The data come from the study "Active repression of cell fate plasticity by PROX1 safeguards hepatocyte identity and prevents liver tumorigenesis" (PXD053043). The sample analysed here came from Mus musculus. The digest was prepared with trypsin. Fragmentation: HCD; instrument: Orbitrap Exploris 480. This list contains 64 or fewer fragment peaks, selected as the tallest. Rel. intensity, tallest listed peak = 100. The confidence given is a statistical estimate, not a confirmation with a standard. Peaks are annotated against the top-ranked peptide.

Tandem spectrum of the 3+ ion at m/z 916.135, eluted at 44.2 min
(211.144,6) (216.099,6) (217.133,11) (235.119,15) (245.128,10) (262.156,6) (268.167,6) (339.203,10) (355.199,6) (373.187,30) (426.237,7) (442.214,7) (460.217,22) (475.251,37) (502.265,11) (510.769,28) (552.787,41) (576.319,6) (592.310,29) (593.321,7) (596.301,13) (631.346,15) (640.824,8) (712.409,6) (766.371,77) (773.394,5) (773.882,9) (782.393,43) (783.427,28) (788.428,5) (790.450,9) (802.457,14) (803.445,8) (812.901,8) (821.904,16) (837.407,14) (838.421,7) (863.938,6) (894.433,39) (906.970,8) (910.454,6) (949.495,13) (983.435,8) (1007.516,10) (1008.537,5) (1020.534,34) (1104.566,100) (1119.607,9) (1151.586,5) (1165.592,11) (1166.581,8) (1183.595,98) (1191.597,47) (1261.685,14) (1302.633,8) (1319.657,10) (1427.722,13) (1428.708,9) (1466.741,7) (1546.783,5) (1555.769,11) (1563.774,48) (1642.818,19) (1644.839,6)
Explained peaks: y8 at 766.371; y9 +A at 837.407; y10 +G at 894.433; y11 +L at 1007.516; y12 +P at 1104.566; y12^2 at 552.787; y13 +S at 1191.597; y13^2 at 596.301; y14 +Q at 1319.657; y15 +F at 1466.741; y16 +P at 1563.774; y16^2 at 782.393; b2 +HP at 235.119; b7 at 802.457; b8 +M[Oxidation] at 949.495; b8^2 at 475.251; b9 +A at 1020.534; b9^2 at 510.769; b10 +Y at 1183.595; b10^2 at 592.310; b11^2 +P at 640.824; b12 +F at 1427.722; b13 +Q at 1555.769; b14 +S at 1642.818; b14^2 at 821.904; y14-NH3 at 1302.633; y16-H2O^2 at 773.394; y16-NH3^2 at 773.882; b10-H2O at 1165.592; b14-H2O^2 at 812.901; parent-NH3^3 at 910.454; internal PL at 211.144; internal QS at 216.099; internal PF-CO at 217.133; internal PF at 245.128; internal PLG at 268.167; internal PLGA at 339.203; internal SPLG at 355.199; internal PFQ at 373.187; internal QSPL at 426.237; internal PFQS at 460.217
Hits:
1. HPFPLPLM[Oxidation]AYPFQSPLGAPSGSFSGK [0.99]
Chemical formula: C130H188N30O34S; Explained intensity: 82%; Bonds covered: 13 of 25; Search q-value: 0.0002; Source protein: Prospero homeobox protein 1 (Prox1, P48437); Residues: 482-507; Order not shown by the fragments: H1-P2, F3-L7, P19-K26